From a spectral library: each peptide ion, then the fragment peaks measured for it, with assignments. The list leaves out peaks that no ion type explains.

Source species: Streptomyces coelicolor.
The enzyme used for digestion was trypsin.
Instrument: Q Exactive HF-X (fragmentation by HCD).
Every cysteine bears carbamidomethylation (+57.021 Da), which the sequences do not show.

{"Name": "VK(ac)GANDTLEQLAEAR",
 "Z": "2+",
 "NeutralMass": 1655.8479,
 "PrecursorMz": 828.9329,
 "peaks": [[101.071, 2, "immonium Q"], [126.091, 100, "immonium K(ac)-NH3"], [143.118, 6, "immonium K(ac)"], [175.119, 14, "y1"], [200.140, 2, "int(K(ac)G-CO)"], [228.134, 10, "int(K(ac)G)"], [229.132, 2, "y2-NH3"], [230.077, 1, "int(ND)"], [242.185, 4, "a2"], [243.107, 1, "int(GAN)"], [246.156, 30, "y2"], [253.154, 14, "b2-NH3"], [270.181, 67, "b2"], [299.171, 14, "int(K(ac)GA)"], [327.202, 36, "b3"], [357.185, 2, "y3-H2O"], [358.135, 2, "int(GAND)"], [370.247, 4, "a4"], [375.198, 14, "y3"], [398.239, 11, "b4"], [413.213, 5, "int(K(ac)GAN)"], [446.235, 23, "y4"], [495.254, 2, "b5-NH3"], [512.282, 3, "b5"], [559.320, 16, "y5"], [609.299, 2, "b6-H2O"], [610.284, 2, "b6-NH3"], [627.309, 2, "b6"], [670.357, 4, "y6-NH3"], [687.378, 20, "y6"], [711.332, 3, "b7-NH3"], [728.353, 2, "b7"], [770.394, 2, "y14-H2O 2+"], [770.884, 4, "y14-NH3 2+"], [779.399, 4, "y14 2+"], [798.413, 3, "y7-H2O"], [816.421, 29, "y7"], [819.924, 1, "precursor-H2O 2+"], [820.415, 2, "precursor-NH3 2+"], [929.504, 19, "y8"], [1012.542, 2, "y9-H2O"], [1013.527, 2, "y9-NH3"], [1030.553, 28, "y9"], [1145.579, 16, "y10"], [1259.620, 25, "y11"], [1330.660, 12, "y12"], [1369.658, 4, "y13-H2O"], [1370.662, 8, "y13-NH3"], [1387.681, 73, "y13"]]}
Match probability: 0.99